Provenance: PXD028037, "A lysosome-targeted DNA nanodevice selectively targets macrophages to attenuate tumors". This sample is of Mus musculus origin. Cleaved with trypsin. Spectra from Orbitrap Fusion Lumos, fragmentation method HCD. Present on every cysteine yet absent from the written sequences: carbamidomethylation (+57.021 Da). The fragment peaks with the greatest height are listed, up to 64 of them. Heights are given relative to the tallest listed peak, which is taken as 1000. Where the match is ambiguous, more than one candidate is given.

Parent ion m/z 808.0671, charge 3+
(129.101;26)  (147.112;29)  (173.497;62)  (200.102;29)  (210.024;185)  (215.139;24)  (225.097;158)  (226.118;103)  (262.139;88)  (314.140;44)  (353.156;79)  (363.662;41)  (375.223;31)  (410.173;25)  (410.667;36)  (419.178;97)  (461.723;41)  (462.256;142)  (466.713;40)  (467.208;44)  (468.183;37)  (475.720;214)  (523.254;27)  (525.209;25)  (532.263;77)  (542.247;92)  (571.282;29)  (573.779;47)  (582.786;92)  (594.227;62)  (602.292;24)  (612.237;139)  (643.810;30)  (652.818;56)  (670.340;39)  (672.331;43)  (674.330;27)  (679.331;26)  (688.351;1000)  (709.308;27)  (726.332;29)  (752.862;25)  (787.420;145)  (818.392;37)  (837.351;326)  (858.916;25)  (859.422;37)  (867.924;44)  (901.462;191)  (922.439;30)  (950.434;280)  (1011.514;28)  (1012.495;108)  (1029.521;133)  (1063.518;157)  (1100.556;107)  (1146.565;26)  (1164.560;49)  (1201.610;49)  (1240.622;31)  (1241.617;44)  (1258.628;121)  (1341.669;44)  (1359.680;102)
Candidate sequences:
* SHQN[Deamidated]GSPQLLTGTAQNVPESLDK, probability 98%
Modified residues: deamidation on N4
Formula: C101H164N30O39
Error: +0.9 ppm
Matched intensity: 90%
Bonds covered: 19 of 22
Protein match: Nitric oxide synthase, inducible (Nos2, P29477)
Location: 46-68
Organism: Mus musculus
Measured neutral mass: 2421.179 Da
Stretches of unproven order: S1-H2, P7-Q8, P18-E19
Identified fragments: 147.112 -> y(1) +K | 262.139 -> y(2) +D | 375.223 -> y(3) +L | 462.256 -> y(4) +S | 688.351 -> y(6) +PE | 787.420 -> y(7) +V | 901.462 -> y(8) +N | 1029.521 -> y(9) +Q | 1100.556 -> y(10) +A | 1201.610 -> y(11) +T | 1258.628 -> y(12) +G | 1359.680 -> y(13) +T | 225.097 -> b(2) +SH | 353.156 -> b(3) +Q | 468.183 -> b(4) +N[Deamidated] | 525.209 -> b(5) +G | 612.237 -> b(6) +S | 837.351 -> b(8) +PQ | 419.178 -> b(8)^2 | 950.434 -> b(9) +L | 475.720 -> b(9)^2 | 1063.518 -> b(10) +L | 532.263 -> b(10)^2 | 1164.560 -> b(11) +T | 582.786 -> b(11)^2 | 818.392 -> b(16)^2 | 867.924 -> b(17)^2 +V | 129.101 -> y(1)-H2O | 670.340 -> y(6)-H2O | 1011.514 -> y(9)-H2O | 1012.495 -> y(9)-NH3 | 1240.622 -> y(12)-H2O | 1341.669 -> y(13)-H2O | 594.227 -> b(6)-H2O | 410.173 -> b(8)-H2O^2 | 410.667 -> b(8)-NH3^2 | 466.713 -> b(9)-H2O^2 | 467.208 -> b(9)-NH3^2 | 523.254 -> b(10)-H2O^2 | 1146.565 -> b(11)-H2O | 573.779 -> b(11)-H2O^2 | 602.292 -> b(12)-H2O^2 | 652.818 -> b(13)-H2O^2 | 752.862 -> b(15)-NH3^2 | 858.916 -> b(17)-H2O^2 | 922.439 -> a(9) | 200.102 -> internal AQ | 215.139 -> internal LT | 226.118 -> internal PQ | 542.247 -> internal PESLD | 859.422 -> b(17)-H2O^2+i | 1241.617 -> y(12)-H2O+i